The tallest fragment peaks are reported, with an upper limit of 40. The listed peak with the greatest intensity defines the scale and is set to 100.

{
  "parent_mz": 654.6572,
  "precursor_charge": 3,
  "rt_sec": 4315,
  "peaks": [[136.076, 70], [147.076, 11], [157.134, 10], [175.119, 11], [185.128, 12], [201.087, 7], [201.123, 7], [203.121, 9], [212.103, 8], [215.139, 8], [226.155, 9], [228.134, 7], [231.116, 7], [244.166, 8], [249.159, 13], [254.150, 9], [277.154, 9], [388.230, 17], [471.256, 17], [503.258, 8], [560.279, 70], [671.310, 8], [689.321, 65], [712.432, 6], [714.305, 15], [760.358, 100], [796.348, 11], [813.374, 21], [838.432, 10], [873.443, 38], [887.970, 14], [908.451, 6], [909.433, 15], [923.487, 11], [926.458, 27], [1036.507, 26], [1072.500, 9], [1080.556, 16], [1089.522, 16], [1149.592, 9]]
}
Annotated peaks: 760.358 = y7; 560.279 = y5; 136.076 = imm Y; 689.321 = y6; 873.443 = y8; 926.458 = b9; 1036.507 = y9; 813.374 = b8; 388.230 = y3; 1089.522 = b10; 909.433 = b9-NH3; 714.305 = b7; 249.159 = internal LY-CO; 185.128 = internal LA; 175.119 = y1; 796.348 = b8-NH3; 157.134 = internal LA-CO; 1072.500 = b10-NH3; 1149.592 = y10; 277.154 = internal LY; 503.258 = y4; 671.310 = y6-H2O; 228.134 = b2; 201.087 = internal AE; 908.451 = b9-H2O
Candidates:
1. INGDGQEVLYLAEGDNVR - near certain
Elemental formula: C83H132N24O31; Calculated mass: 1960.9490 Da; Precursor error: +0.4 ppm; Cleavages seen: 11 of 17; Protein match: V-set and immunoglobulin domain-containing protein 8 (VSIG8, P0DPA2); Organism: Homo sapiens; Neutral mass: 1960.950 Da

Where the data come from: Derived from Homo sapiens. Protein cleavage by trypsin. MS/MS fragmentation: HCD.